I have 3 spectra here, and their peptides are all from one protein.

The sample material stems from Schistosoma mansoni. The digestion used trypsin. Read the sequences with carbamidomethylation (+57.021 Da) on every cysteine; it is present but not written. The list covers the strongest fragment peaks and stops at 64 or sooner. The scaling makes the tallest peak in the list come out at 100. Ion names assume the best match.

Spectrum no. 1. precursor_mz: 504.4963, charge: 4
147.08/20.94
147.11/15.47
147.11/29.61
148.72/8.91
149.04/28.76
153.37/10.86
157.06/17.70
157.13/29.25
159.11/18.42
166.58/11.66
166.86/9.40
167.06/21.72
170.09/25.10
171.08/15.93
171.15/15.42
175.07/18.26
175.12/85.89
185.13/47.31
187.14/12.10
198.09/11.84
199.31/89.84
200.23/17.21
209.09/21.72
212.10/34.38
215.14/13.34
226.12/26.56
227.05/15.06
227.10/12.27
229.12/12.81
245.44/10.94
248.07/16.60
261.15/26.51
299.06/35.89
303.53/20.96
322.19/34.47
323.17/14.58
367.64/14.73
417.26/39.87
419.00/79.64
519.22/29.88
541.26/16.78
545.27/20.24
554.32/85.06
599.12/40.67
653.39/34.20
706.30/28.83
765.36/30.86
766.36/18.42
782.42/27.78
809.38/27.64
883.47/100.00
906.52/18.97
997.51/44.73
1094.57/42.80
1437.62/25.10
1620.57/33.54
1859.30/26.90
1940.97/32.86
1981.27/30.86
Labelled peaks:
* 157.13 = a_2
* 175.12 = y_1
* 185.13 = b_2
* 417.26 = y_3
* 519.22 = b_5
* 541.26 = internal-PNTEV
* 554.32 = y_4
* 653.39 = y_5
* 782.42 = y_6
* 883.47 = y_7
* 997.51 = y_8
* 1094.57 = y_9
Top candidate: LASSCIDSSPNTEVHNKR
Assignment confidence: confident

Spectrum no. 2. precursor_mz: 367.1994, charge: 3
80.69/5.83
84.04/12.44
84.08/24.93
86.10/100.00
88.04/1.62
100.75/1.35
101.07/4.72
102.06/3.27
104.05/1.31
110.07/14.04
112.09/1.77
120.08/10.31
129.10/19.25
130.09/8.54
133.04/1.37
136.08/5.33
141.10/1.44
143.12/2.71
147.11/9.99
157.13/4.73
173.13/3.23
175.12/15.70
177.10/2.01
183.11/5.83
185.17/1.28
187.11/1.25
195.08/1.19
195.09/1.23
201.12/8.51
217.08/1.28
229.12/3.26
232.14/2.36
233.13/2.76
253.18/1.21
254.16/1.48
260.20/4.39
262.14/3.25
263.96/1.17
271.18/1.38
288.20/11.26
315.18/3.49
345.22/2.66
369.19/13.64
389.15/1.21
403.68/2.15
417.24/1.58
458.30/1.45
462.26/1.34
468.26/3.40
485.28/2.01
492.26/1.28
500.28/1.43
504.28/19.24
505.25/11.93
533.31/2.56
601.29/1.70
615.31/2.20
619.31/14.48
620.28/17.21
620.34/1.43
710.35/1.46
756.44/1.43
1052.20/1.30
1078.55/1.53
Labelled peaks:
* 84.04 = immonium E-H2O
* 86.10 = immonium L/I
* 88.04 = immonium D
* 101.07 = immonium Q
* 102.06 = immonium E
* 112.09 = immonium R-NH3
* 175.12 = y_1
* 217.08 = internal-SE
* 254.16 = b_2
* 271.18 = y_2-NH3
* 288.20 = y_2
* 369.19 = b_3
* 417.24 = y_3
* 468.26 = b_4
* 504.28 = y_4
* 615.31 = y_5-NH3
Top candidate: RPDVQSEIR
Assignment confidence: confident

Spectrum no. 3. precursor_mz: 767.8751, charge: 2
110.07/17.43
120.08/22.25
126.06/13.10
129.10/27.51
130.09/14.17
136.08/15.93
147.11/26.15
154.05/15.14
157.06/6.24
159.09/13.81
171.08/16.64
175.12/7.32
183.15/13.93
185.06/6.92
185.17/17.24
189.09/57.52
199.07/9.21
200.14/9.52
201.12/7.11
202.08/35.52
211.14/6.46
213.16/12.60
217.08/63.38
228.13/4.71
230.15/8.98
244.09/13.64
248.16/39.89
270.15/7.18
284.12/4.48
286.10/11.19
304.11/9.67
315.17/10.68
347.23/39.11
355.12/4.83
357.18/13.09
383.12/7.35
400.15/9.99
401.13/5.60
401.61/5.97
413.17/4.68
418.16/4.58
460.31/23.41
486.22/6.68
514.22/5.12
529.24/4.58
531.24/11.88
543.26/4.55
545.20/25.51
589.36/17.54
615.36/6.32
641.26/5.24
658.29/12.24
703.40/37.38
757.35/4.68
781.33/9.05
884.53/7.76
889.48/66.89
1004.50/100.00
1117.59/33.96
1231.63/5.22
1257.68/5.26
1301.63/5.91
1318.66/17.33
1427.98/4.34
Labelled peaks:
* 129.10 = y_1-H2O
* 130.09 = y_1-NH3
* 147.11 = y_1
* 159.09 = immonium W
* 185.17 = internal-IV-CO
* 189.09 = a_2
* 199.07 = b_2-H2O
* 200.14 = internal-NL-CO
* 201.12 = internal-VT
* 202.08 = internal-SN
* 213.16 = internal-IV
* 217.08 = b_2
* 228.13 = internal-NL
* 230.15 = y_2-H2O
* 244.09 = internal-NE
* 248.16 = y_2
* 286.10 = b_3-H2O
* 304.11 = b_3
* 315.17 = internal-SNL
* 347.23 = y_3
* 357.18 = internal-NEI
* 400.15 = b_4-H2O
* 401.13 = b_4-NH3
* 418.16 = b_4
* 460.31 = y_4
* 514.22 = b_5-NH3
* 529.24 = internal-NLDW
* 531.24 = b_5
* 543.26 = internal-WNEI
* 545.20 = internal-DWNE
* 589.36 = y_5
* 703.40 = y_6
* 889.48 = y_7
* 1004.50 = y_8
* 1117.59 = y_9
* 1231.63 = y_10
* 1301.63 = y_11-NH3
* 1318.66 = y_11
Top candidate: SESNLDWNEIVTK
Assignment confidence: confident

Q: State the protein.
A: Drebrin-like protein (A0A5K4F1H5).

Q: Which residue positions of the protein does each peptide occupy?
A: SESNLDWNEIVTK (113-125), RPDVQSEIR (325-333), LASSCIDSSPNTEVHNKR (431-448).

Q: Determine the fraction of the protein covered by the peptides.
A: 40 of the 508 residues, or 8%.